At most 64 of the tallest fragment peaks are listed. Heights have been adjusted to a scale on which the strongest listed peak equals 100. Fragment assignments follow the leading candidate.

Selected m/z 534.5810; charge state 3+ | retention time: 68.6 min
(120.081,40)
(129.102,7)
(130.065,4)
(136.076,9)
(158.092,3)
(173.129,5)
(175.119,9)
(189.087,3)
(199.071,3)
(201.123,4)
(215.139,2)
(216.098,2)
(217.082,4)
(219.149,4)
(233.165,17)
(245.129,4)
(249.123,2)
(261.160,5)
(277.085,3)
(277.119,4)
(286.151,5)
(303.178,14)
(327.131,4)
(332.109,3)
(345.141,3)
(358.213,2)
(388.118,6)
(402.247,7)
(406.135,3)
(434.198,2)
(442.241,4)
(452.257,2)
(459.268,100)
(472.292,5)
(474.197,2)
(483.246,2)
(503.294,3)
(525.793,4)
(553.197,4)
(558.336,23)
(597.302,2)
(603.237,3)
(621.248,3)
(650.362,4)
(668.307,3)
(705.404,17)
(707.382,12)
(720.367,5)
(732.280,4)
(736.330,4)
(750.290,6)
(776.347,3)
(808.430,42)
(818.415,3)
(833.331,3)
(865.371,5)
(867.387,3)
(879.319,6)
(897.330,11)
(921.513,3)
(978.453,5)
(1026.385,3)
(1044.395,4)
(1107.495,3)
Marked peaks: immonium F at 120.081 | y1-NH3 at 158.092 | y1 at 175.119 | internal-SE-CO at 189.087 | internal-SE-H2O at 199.071 | b3 at 216.098 | internal-SE at 217.082 | internal-EF-CO at 249.123 | internal-EM(+15.99) at 277.085 | internal-EF at 277.119 | y3-NH3 at 286.151 | y3 at 303.178 | b4-H2O at 327.131 | b4 at 345.141 | y4 at 402.247 | y5-NH3 at 442.241 | y5 at 459.268 | b5-H2O at 474.197 | internal-FEEM(+15.99) at 553.197 | y6 at 558.336 | b6-H2O at 603.237 | b6 at 621.248 | y7 at 705.404 | b7-H2O at 732.280 | b7 at 750.290 | b8-CH4SO at 833.331 | b8-H2O at 879.319 | b8 at 897.330 | b9-H2O at 1026.385 | b9 at 1044.395
What it could be:
#1 AGSEFEEM(+15.99)FVGVGAR, probability 0.99
Modified residues: oxidation on M8
Theoretical neutral mass: 1600.7192 Da
Cleavages seen: 10 of 14
Measured neutral mass: 1600.721 Da
Stretches of unproven order: A1-S3, F5-E6, G13-A14
Apparently also in the isolation window: FLTGFNTLR (2+), giving b2 at 261.160 | y4 at 503.294 | y5 at 650.362 | y6 at 707.382 | y7 at 808.430 | y8 at 921.513

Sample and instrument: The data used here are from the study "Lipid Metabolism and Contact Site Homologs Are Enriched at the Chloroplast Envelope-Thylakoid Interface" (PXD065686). The sample analysed here came from Lathyrus oleraceus. Conditions of this sample: material: chloroplast membrane fraction; extract: sucrose gradient membrane fraction, in-gel tryptic digest. The proteins underwent trypsin digestion. Run on Orbitrap Eclipse.